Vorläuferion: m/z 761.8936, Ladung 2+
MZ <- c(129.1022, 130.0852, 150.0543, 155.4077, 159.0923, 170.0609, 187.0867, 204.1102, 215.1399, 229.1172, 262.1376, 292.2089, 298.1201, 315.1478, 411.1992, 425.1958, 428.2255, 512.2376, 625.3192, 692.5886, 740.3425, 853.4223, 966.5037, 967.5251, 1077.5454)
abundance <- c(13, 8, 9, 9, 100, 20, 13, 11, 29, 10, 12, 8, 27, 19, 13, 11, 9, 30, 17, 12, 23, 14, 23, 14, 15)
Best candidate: ELWQLLDISYDK
Est. probability: 0.99
Modified residues: none
Explained intensity: 70%
Backbone bonds with an ion: 7 of 11
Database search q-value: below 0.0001
Protein match: Methionine--tRNA ligase (metG, P67580)
Protein's organism: Streptococcus pneumoniae
Precursor neutral mass: 1521.773 Da
Peak identities: {"159.09": "immonium W", "512.24": "y4", "215.14": "a2", "966.50": "y8", "740.34": "y6", "625.32": "y5", "1077.55": "y9-NH3", "853.42": "y7", "411.20": "b3-H2O", "129.10": "y1-H2O", "262.14": "y2", "425.20": "y3", "229.12": "int LD", "428.23": "int LWQ", "130.09": "y1-NH3"}

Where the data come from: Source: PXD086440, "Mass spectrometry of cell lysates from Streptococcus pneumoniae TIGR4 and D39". Species in the dataset: Streptococcus pneumoniae TIGR4 and Streptococcus pneumoniae D39. The protease used was trypsin. Spectra were acquired on Q Exactive HF.